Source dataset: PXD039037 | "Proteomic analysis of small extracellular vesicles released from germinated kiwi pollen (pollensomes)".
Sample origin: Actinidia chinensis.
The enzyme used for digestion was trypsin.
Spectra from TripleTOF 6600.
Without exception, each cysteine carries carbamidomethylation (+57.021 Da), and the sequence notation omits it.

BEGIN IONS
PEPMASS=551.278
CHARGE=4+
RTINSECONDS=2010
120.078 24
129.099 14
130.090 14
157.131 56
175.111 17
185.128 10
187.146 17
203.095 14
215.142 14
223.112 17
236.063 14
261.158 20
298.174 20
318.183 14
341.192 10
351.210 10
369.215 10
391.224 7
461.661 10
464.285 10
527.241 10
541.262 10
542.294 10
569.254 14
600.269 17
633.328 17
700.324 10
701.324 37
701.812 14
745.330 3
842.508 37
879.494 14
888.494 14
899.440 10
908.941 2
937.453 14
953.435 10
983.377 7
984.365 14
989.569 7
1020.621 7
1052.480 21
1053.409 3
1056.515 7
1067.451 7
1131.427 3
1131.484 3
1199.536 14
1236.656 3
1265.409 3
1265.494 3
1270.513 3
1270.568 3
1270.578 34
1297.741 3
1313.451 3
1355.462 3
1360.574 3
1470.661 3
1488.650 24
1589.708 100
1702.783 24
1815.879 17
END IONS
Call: ALTTLLTSMAFDDKESHHGK - high, 99%
Mods: none | Intensity explained: 48% | Bond coverage: 11 of 19 | From protein: G2-specific protein kinase (CEY00_Acc15648, A0A2R6QN69) | Position in protein: 171-190 | Species: Actinidia chinensis
Peak identities: y3 at 341.192, y8 at 937.453, y9 at 1052.480, y10 at 1199.536, y10++ at 600.269, y11 at 1270.578, y12++ at 701.324, y13 at 1488.650, y14 at 1589.708, y15 at 1702.783, y16 at 1815.879, b2 at 185.128, y13-H2O at 1470.661, y16-H2O++ at 899.440, b4-H2O at 369.215, a2 at 157.131, imm F at 120.078